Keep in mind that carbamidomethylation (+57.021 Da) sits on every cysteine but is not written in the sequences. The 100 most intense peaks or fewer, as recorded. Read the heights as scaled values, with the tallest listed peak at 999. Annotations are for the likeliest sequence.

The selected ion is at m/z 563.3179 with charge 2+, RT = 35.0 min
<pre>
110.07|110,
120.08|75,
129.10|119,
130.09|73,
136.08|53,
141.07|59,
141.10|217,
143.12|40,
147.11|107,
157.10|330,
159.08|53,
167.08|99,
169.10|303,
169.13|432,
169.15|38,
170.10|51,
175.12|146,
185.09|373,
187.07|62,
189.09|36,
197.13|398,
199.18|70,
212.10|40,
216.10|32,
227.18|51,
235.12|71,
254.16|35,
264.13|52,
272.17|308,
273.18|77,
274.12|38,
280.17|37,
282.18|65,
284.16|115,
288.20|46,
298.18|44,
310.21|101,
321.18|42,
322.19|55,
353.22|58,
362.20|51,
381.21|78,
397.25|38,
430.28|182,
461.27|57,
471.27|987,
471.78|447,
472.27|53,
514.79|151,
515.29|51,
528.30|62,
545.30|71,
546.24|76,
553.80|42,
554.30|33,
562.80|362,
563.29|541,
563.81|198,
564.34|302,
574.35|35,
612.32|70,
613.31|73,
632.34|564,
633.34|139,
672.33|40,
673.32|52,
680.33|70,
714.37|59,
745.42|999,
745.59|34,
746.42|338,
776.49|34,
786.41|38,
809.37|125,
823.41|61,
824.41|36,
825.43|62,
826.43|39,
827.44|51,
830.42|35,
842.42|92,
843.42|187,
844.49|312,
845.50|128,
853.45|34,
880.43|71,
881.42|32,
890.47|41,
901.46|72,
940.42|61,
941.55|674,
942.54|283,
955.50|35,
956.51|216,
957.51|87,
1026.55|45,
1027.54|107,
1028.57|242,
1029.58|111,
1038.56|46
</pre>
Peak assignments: 175.12: y_1 | 430.28: y_4 | 545.30: y_5 | 632.34: y_6 | 745.42: y_7 | 844.49: y_8 | 941.55: y_9 | 471.27: y_9^2 | 1028.57: y_10 | 514.79: y_10^2 | 185.09: b_2 | 381.21: b_4 | 167.08: b_2-H2O | 264.13: b_3-H2O | 157.10: a_2 | 353.22: a_4 | 169.13: internal PV-CO | 197.13: internal PV | 284.16: internal SPV | 310.21: internal PVL | 471.78: y_9^2 13C | 472.27: y_9^2 13C2 | 515.29: y_10^2 13C | 633.34: y_6 13C | 746.42: y_7 13C | 942.54: y_9 13C | 1029.58: y_10 13C
Peptide call: PSPVLSDGVVR (99%)
Modifications: none; Mass error: +2.0 ppm; Matched intensity: 55%; Backbone bonds with an ion: 8 of 10; Species: Mus musculus; Measured neutral mass: 1124.621 Da

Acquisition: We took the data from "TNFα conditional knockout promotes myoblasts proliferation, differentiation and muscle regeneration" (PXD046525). This sample is of Mus musculus origin. Sample conditions: material: primary myoblasts; genotype: floxed control (Tnf flox); time: 2 days differentiation; extract: cytoplasmic protein fraction. Cleavage enzyme: trypsin. Instrument: Orbitrap Exploris 480 (fragmentation by HCD).